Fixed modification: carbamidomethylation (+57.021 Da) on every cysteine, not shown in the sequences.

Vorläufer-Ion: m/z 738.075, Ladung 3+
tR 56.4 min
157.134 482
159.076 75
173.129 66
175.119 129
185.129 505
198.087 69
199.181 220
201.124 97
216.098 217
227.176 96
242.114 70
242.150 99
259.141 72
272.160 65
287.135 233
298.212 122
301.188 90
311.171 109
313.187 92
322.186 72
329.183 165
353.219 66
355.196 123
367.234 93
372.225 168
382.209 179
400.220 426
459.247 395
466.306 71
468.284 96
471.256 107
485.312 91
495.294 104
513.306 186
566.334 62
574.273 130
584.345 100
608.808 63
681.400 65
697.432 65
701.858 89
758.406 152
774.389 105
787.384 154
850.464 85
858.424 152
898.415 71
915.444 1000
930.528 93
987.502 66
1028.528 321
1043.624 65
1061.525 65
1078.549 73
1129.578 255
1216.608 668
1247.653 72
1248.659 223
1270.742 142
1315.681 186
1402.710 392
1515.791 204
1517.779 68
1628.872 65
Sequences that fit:
  LASGAIAILSVSTIGANVDHFR: 99%
Mods: none
Molecular formula: C98H162N28O30
Calculated mass: 2211.2012 Da
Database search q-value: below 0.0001
Protein: Myo-inositol 2-dehydrogenase (FRAAL3556, Q0RJW1)
Location: 232-253
Species: Frankia alni
Measured neutral mass: 2211.203 Da
Stretches of unproven order: L1-A2, N17-V18
Identified fragments: 915.444 (y8+), 1216.608 (y11+), 185.129 (b2+), 157.134 (a2+), 400.220 (b5+), 459.247 (y3+), 1402.710 (y13+), 1028.528 (y9+), 1129.578 (y10+), 287.135 (int ASGA), 199.181 (int IL-CO), 216.098 (int ASG), 1515.791 (y14+), 513.306 (b6+), 1315.681 (y12+), 382.209 (b5-H2O+), 372.225 (a5+), 329.183 (b4+), 787.384 (y6+), 758.406 (y14++), 858.424 (y7+), 574.273 (y4+), 175.119 (y1+), 298.212 (int IAI), 311.171 (b4-H2O+), 495.294 (b6-H2O+), 584.345 (b7+), 242.150 (int GAI), 201.124 (int LS), 227.176 (int IL), 313.187 (int GAIA), 485.312 (a6+), 301.188 (a4+), 701.858 (y13++), 850.464 (y16++), 159.076 (int AS), 322.186 (y2+), 898.415 (y8-NH3+), 198.087 (int ASG-H2O), 173.129 (int LS-CO), 272.160 (b3+), 697.432 (b8+), 1628.872 (y15+), 608.808 (y11++), 566.334 (b7-H2O+)

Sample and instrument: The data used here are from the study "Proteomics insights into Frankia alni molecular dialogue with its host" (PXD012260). The sample was sourced from Frankia alni ACN14a. Experimental condition: strain: ACN14a. Digested with trypsin. Instrument of acquisition: Q Exactive.